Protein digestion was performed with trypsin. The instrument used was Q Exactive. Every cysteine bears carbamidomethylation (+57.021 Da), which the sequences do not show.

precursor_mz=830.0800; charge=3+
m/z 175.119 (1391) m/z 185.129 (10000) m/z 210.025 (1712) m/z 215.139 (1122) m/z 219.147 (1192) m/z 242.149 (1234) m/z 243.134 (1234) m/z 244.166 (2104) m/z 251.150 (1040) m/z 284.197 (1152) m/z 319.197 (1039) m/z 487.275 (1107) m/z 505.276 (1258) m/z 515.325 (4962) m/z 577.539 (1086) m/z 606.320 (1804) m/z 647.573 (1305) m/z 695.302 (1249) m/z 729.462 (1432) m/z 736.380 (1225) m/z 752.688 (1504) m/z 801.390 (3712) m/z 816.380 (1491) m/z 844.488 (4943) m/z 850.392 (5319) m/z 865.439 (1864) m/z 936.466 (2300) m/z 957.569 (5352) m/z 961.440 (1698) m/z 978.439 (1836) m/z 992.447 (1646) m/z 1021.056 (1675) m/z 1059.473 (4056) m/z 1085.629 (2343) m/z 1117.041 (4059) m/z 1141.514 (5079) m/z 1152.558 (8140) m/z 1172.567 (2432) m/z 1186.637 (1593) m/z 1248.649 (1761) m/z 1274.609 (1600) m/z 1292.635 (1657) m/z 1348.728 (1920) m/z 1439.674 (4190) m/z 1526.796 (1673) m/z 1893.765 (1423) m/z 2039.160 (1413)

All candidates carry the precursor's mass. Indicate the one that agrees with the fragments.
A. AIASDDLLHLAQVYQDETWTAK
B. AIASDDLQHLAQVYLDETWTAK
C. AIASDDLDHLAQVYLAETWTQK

Best fit: A
The b and y ions that match come to 11 for A, 7 for B and 3 for C.

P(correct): 99%
Matched peaks: [(319.197, "y3"), (505.276, "y4"), (606.320, "y5"), (850.392, "y7"), (1141.514, "y9"), (1439.674, "y12"), (1117.041, "y19^2"), (1152.558, "y20^2"), (185.129, "b2"), (936.466, "b9"), (1248.649, "b12"), (251.150, "internal-LH")]
Likely interfering peptide: STIPHYYLTSEIQLDTLLQVR [z=3] - y1 175.119, y4 515.325, y6 729.462, y7 844.488, y8 957.569, y9 1085.629